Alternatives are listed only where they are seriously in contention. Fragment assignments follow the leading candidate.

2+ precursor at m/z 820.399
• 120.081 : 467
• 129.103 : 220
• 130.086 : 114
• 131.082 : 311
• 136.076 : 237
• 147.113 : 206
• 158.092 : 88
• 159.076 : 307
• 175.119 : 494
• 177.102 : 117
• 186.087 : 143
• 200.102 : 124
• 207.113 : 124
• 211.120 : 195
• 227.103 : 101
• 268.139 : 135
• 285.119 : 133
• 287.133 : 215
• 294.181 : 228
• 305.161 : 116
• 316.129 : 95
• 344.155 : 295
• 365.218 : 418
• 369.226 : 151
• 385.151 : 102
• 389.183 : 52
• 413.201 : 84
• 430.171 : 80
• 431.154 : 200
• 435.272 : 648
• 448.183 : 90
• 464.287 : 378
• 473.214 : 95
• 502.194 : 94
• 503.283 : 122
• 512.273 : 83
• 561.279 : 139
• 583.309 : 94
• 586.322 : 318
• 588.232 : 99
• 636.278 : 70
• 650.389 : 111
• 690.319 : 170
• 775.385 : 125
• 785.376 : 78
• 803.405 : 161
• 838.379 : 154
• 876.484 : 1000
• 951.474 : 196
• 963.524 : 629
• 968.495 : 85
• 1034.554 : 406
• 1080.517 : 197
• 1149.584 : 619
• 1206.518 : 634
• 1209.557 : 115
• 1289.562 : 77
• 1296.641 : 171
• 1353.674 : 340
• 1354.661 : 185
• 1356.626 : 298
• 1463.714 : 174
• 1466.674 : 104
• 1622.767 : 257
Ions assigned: 147.113 is y1, 294.181 is y2, 365.218 is y3, 464.287 is y4, 650.389 is y6, 876.484 is y8, 963.524 is y9, 1034.554 is y10, 1149.584 is y11, 1296.641 is y12, 1353.674 is y13, 159.076 is b2, 287.133 is b3, 344.155 is b4, 129.103 is y1-H2O, 130.086 is y1-NH3, 1463.714 is y14-H2O, 473.214 is b5-H2O, 588.232 is b6-H2O, 131.082 is a2, 158.092 is internal QG-CO, 186.087 is internal QG, 200.102 is internal AQ, 227.103 is internal PE, 413.201 is internal PESV, 448.183 is internal QGFD, 512.273 is internal PESVV, 583.309 is internal PESVVA, 120.081 is F immonium
Rank 1: SAQGFDASPESVVAFK
Confidence: 99%
Modifications: none
Formula: C73H110N18O25
Calculated mass: 1638.7890 Da
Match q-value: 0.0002
Neutral mass: 1638.783 Da

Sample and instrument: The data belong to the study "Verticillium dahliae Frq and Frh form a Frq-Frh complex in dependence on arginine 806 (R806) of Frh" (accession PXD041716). Sample organism: Verticillium dahliae JR2. Experimental condition: strain: JR2; material: mycelium; medium: simulated xylem medium; time: 2 days; extract: GFP pull-down eluate. The protease here was trypsin. The instrument in this experiment was Q Exactive HF. Peaks come from MaxQuant's processed lists, in which most multiply charged fragments are given as 1+.